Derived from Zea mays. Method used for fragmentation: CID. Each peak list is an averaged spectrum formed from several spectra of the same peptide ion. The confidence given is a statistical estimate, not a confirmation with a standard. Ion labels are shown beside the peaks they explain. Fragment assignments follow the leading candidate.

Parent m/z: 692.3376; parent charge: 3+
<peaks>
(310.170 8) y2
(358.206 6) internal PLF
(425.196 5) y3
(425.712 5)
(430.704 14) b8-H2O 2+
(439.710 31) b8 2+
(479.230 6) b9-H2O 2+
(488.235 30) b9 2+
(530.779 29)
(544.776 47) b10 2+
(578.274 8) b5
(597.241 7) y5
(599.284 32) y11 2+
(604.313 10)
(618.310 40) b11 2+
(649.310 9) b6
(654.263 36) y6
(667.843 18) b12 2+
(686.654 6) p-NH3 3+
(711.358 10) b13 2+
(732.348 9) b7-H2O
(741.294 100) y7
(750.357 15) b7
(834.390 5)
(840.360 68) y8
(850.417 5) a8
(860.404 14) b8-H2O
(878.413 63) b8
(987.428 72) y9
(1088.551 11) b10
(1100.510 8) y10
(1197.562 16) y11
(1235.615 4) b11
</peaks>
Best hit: GVHFHATQPLFVSGGDDYK
Certainty: confident, 99%
PTMs: none
Calculated monoisotopic mass: 2073.9908 Da
Explained intensity: 93%